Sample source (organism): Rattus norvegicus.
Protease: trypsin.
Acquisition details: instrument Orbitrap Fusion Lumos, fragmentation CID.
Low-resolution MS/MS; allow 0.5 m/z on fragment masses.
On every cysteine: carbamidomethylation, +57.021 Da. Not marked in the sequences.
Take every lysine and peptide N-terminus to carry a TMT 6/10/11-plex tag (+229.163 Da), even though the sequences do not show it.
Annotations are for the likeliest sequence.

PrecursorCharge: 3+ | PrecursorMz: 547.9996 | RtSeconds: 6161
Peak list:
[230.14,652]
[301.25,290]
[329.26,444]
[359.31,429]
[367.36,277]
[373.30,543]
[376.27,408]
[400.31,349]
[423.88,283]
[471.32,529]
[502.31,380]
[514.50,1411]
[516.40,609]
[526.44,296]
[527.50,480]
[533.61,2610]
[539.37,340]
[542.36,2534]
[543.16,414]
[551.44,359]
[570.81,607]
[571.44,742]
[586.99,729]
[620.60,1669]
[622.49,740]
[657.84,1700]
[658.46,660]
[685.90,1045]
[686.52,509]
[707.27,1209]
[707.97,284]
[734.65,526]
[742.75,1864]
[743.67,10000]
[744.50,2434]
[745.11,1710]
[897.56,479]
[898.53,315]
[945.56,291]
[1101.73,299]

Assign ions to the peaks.
y4 502.31; y6 +QI 743.67; y8 +PG 897.56; b3²⁺ +GKT 373.30; b6²⁺ +PGQ 514.50; b8²⁺ +IV 620.60; b9²⁺ +M 685.90; b10²⁺ +P 734.65; prec-H2O³⁺ 542.36; y6 iso1 744.50; y8 iso1 898.53

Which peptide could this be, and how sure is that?
GKTPGQIVMPR
Assignment confidence: 0.99
Runners-up: none

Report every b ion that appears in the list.
b3, b6, b8, b9 and b10.